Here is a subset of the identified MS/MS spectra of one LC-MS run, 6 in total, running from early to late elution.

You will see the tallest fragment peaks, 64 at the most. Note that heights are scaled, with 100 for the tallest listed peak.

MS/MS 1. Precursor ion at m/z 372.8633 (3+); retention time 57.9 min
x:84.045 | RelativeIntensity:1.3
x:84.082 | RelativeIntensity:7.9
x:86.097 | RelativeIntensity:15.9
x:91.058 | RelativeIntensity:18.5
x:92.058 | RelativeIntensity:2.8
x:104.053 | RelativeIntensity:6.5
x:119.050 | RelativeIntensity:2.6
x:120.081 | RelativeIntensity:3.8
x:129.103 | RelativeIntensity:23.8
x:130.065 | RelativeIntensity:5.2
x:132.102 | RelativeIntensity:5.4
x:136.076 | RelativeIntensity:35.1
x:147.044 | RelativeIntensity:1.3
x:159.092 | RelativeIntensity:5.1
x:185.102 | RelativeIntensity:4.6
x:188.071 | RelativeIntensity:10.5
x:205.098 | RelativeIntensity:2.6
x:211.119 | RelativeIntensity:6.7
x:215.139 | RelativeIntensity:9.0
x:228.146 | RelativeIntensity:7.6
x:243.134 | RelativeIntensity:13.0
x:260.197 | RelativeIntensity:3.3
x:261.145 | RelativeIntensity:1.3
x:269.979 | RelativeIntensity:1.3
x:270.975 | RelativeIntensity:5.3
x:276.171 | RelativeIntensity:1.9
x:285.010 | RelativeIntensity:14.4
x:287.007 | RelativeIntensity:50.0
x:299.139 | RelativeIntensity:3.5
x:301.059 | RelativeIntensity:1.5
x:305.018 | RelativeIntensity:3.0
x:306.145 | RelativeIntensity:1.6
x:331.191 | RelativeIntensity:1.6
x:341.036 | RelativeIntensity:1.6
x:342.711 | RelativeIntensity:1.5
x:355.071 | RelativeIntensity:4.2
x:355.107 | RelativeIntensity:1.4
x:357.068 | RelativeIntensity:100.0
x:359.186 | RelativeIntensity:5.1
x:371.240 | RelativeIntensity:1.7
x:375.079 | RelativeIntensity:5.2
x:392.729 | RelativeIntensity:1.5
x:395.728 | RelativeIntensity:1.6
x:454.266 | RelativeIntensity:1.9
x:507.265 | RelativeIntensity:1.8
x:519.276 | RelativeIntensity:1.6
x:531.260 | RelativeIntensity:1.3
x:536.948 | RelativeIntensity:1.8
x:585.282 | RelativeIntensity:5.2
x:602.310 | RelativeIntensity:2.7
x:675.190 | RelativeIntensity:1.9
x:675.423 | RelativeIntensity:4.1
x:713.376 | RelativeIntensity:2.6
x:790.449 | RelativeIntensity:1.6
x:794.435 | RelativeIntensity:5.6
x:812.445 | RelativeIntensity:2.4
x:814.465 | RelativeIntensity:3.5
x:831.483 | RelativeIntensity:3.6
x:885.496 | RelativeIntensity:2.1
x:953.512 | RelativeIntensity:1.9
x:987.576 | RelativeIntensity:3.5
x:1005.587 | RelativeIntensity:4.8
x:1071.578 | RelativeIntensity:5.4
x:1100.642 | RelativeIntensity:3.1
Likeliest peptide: YYDGKVMKL - 99%
Calculated monoisotopic mass: 1115.5685 Da; Intensity explained: 19%; Taxon: Homo sapiens; Measured neutral mass: 1115.568 Da
Annotation: 132.102 = y1 | 260.197 = y2 | 675.423 = y6 | 790.449 = y7 | 395.728 = y7²⁺ | 953.512 = y8 | 299.139 = a2 | 84.082 = K-NH3 immonium | 86.097 = L/I immonium | 104.053 = M immonium | 136.076 = Y immonium

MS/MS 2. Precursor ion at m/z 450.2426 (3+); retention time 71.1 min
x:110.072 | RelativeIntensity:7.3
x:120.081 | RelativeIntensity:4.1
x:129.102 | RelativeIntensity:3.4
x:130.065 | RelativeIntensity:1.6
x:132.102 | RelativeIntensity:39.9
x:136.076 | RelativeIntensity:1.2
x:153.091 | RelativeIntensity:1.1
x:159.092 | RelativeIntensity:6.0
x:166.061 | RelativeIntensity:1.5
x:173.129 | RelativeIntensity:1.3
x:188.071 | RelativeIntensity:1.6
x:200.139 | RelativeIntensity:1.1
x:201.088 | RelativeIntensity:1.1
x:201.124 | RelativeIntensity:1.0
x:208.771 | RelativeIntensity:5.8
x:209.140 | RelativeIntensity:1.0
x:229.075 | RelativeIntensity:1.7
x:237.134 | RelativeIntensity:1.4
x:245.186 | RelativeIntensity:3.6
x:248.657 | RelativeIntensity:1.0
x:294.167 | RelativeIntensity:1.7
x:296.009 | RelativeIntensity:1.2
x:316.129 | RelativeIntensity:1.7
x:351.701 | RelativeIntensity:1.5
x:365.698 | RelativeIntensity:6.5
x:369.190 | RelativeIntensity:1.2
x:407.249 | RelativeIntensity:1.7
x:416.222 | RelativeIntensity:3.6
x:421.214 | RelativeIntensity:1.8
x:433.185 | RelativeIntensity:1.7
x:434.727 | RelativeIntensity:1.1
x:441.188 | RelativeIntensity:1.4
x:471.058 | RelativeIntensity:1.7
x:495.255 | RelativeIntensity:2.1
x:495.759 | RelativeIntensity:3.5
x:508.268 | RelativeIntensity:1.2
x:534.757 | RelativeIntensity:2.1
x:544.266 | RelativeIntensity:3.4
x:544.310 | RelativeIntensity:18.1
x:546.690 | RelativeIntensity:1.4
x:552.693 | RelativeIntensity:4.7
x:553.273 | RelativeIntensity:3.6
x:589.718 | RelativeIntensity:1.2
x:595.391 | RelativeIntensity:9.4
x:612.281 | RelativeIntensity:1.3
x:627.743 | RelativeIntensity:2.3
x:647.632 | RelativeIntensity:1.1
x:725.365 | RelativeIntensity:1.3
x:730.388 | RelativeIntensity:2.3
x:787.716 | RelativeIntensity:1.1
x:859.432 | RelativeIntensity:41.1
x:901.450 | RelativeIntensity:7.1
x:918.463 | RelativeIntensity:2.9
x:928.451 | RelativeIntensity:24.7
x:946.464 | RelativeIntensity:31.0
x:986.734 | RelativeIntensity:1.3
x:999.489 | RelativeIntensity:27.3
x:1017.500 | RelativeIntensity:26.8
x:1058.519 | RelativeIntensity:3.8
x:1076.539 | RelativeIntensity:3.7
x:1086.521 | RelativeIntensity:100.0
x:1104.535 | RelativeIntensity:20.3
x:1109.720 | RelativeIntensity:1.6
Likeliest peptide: HRIHWESASLL - 99%
Calculated monoisotopic mass: 1347.7048 Da; Intensity explained: 80%; Taxon: Homo sapiens; Measured neutral mass: 1347.706 Da
Annotation: 132.102 = y1 | 245.186 = y2 | 294.167 = b2 | 407.249 = b3 | 544.310 = b4 | 730.388 = b5 | 365.698 = b5²⁺ | 859.432 = b6 | 946.464 = b7 | 1017.500 = b8 | 1104.535 = b9 | 421.214 = b6-H2O²⁺ | 928.451 = b7-H2O | 999.489 = b8-H2O | 1086.521 = b9-H2O | 918.463 = a7 | 1076.539 = a9 | 173.129 = internal SL-CO | 201.124 = internal SL | 316.129 = internal WE | 110.072 = H immonium | 159.092 = W immonium

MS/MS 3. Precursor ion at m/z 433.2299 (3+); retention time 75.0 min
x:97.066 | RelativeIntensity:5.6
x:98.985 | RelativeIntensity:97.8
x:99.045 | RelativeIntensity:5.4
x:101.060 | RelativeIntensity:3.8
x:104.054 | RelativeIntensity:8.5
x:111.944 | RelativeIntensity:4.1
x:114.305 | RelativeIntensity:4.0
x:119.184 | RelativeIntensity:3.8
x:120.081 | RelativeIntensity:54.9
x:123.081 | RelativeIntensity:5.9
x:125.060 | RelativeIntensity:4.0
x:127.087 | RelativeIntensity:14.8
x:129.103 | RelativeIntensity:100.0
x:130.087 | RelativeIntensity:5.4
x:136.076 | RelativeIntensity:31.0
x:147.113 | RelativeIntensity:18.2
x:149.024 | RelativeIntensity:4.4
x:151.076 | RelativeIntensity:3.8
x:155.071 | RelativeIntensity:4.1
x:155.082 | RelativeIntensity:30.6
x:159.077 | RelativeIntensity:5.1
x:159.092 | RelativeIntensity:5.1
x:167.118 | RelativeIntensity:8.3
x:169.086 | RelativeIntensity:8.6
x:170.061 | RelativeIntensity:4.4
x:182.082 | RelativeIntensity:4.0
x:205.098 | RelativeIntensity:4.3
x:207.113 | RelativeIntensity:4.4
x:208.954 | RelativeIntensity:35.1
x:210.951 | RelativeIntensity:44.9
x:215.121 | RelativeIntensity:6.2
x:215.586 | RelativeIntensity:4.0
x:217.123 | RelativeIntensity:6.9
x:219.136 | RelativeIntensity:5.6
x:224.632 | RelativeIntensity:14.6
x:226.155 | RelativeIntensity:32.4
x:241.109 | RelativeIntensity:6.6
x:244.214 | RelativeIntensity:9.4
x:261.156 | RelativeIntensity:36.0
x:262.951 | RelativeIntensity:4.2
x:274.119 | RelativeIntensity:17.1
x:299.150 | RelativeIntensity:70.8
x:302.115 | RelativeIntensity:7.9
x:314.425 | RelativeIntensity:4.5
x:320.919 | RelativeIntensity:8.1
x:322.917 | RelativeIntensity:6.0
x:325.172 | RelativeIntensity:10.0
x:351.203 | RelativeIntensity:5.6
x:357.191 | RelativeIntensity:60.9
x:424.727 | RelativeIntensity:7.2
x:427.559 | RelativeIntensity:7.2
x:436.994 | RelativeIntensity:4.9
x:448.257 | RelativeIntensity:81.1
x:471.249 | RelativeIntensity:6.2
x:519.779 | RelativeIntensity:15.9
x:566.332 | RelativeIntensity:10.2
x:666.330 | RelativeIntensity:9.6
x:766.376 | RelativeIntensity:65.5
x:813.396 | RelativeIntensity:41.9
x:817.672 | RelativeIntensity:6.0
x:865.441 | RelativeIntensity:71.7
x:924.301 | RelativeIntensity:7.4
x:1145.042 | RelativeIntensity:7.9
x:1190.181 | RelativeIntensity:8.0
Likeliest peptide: KMPKFSMPGFK - 99%
Calculated monoisotopic mass: 1296.6723 Da; Intensity explained: 36%; Taxon: Homo sapiens; Measured neutral mass: 1296.668 Da
Annotation: 147.113 = y1 | 351.203 = y3 | 448.257 = y4 | 224.632 = y4²⁺ | 666.330 = y6 | 813.396 = y7 | 471.249 = y8²⁺ | 519.779 = y9²⁺ | 357.191 = b3 | 129.103 = y1-H2O | 130.087 = y1-NH3 | 427.559 = precursor-NH3³⁺ | 104.054 = M immonium | 120.081 = F immonium

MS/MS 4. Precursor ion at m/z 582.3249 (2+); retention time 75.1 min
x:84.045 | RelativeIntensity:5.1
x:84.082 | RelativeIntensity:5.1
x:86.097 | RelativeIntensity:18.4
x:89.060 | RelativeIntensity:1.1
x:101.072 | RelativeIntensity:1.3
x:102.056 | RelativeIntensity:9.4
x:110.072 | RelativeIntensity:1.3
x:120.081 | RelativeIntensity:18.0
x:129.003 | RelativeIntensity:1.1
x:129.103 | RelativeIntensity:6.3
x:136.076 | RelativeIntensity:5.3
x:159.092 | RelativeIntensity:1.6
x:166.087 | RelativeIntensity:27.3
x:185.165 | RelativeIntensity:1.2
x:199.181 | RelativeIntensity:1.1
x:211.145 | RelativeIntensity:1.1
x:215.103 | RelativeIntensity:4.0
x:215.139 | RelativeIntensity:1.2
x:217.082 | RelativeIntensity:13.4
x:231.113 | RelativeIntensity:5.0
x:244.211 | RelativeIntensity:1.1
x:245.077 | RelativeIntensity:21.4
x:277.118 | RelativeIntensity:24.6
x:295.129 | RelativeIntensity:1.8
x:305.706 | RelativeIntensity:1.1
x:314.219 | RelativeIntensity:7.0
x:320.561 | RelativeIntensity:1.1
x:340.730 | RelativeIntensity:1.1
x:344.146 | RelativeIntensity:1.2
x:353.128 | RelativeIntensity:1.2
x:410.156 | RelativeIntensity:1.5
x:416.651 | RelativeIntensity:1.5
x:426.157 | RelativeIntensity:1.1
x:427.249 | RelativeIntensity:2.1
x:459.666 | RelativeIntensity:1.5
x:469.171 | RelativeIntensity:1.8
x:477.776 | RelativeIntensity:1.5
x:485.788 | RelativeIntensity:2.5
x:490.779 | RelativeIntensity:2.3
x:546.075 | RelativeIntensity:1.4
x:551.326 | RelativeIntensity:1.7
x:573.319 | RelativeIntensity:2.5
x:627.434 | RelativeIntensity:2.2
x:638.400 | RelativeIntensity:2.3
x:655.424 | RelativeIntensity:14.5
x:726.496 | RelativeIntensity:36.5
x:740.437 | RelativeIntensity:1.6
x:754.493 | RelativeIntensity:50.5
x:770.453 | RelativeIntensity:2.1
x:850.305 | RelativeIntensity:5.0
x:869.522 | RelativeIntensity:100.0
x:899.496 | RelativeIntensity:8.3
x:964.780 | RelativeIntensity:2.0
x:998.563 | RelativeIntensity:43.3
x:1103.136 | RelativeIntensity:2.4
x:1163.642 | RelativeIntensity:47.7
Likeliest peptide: KRLGSLVDEF - 90%
Calculated monoisotopic mass: 1162.6346 Da; Intensity explained: 86%; Taxon: Homo sapiens; Measured neutral mass: 1162.635 Da
Annotation: 166.087 = y1 | 295.129 = y2 | 410.156 = y3 | 655.424 = b6 | 754.493 = b7 | 869.522 = b8 | 998.563 = b9 | 277.118 = y2-H2O | 638.400 = b6-NH3 | 490.779 = b9-H2O²⁺ | 627.434 = a6 | 726.496 = a7 | 573.319 = precursor-H2O²⁺ | 1163.642 = precursor | 215.103 = internal VD | 217.082 = internal DE-CO | 245.077 = internal DE | 344.146 = internal VDE | 84.045 = E-H2O immonium | 84.082 = K-NH3 immonium | 86.097 = L/I immonium | 102.056 = E immonium | 120.081 = F immonium

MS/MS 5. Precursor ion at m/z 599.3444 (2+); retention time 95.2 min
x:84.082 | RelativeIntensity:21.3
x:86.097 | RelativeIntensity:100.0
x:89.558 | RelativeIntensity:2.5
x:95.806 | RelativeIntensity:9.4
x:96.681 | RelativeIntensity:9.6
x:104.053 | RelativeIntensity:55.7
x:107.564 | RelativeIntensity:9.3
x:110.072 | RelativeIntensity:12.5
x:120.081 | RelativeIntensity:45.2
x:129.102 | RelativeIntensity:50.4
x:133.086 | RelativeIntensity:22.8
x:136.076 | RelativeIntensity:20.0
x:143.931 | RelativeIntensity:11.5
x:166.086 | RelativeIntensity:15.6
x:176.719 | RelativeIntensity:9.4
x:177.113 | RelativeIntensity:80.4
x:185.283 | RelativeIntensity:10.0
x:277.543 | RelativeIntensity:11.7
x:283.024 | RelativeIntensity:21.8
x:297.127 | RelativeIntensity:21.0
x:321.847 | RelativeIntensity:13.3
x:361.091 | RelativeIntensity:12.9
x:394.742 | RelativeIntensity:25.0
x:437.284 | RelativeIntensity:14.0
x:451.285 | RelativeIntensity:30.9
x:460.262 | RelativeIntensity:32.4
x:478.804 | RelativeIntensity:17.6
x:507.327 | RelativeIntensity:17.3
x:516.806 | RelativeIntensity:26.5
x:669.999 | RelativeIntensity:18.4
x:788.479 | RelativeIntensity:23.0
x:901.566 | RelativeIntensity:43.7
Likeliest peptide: KRKDFLIMF - 90%
Calculated monoisotopic mass: 1196.6740 Da; Intensity explained: 50%; Taxon: Homo sapiens; Measured neutral mass: 1196.674 Da
Annotation: 166.086 = y1 | 297.127 = y2 | 788.479 = b6 | 394.742 = b6²⁺ | 901.566 = b7 | 451.285 = b7²⁺ | 516.806 = b8²⁺ | 84.082 = K-NH3 immonium | 86.097 = L/I immonium | 104.053 = M immonium | 120.081 = F immonium

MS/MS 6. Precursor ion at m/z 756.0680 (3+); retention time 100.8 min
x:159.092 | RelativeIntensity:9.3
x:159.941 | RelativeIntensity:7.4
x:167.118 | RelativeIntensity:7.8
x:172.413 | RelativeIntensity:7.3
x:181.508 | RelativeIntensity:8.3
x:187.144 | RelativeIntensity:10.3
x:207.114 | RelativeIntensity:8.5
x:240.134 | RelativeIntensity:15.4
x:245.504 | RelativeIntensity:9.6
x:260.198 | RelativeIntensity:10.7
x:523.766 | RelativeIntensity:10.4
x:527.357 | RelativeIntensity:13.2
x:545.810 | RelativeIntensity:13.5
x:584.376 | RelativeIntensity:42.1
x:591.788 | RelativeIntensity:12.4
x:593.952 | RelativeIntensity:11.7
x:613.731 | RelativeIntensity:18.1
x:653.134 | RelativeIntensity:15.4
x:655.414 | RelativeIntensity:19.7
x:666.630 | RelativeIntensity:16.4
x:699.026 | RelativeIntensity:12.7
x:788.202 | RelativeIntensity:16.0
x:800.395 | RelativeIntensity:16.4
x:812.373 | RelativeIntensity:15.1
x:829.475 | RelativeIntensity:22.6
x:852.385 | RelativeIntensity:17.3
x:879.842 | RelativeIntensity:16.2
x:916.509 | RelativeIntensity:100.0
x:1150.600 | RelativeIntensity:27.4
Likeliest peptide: LTLGGTMGSNALSFSSSAGPGLLK - 90%
Calculated monoisotopic mass: 2265.1675 Da; Intensity explained: 51%; Taxon: Homo sapiens; Measured neutral mass: 2265.182 Da
Annotation: 260.198 = y2 | 187.144 = y3²⁺ | 527.357 = y5 | 584.376 = y6 | 655.414 = y7 | 829.475 = y9 | 916.509 = y10 | 1150.600 = y12 | 800.395 = b9-H2O

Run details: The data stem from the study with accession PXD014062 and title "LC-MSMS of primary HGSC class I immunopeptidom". Organism: Homo sapiens. Conditions of this sample: material: ovarian tumor tissue; clinical group: high-grade serous ovarian carcinoma; extract: MHC class I immunoprecipitated peptides (W6/32). No protease step here; the peptides were measured undigested. The measurements were made on Q Exactive HF.